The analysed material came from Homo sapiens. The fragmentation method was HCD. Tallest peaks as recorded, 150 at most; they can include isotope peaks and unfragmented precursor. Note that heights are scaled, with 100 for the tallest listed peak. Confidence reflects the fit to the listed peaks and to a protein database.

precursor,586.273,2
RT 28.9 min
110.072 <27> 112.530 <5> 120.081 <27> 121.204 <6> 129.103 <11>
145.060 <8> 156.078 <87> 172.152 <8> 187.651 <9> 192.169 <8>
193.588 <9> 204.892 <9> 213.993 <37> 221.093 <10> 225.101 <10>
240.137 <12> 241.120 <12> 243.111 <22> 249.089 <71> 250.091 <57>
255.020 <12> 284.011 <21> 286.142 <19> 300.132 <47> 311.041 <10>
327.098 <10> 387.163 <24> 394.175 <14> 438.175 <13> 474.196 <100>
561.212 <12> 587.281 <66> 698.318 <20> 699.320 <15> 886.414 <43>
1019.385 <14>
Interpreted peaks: 110.072: imm(H) | 145.060: a2 | 156.078: y1 | 225.101: y2-H2O | 243.111: y2 | 286.142: b3 | 300.132: y3 | 387.163: y4 | 474.196: y5 | 698.318: y7-NH3 | 699.320: y7-NH3 isotope | 886.414: y9
Possible peptides:
  N(+0.98)GLGNQLSSGSH	secure, 99%
Modified residues: deamidation on N1 | Molecular formula: C46H74N16O20 | Calculated mass: 1170.5265 Da | Matched intensity: 47% | Bond coverage: 6 of 11 | Order not fixed by the main ion series: N1-L3, G4-L7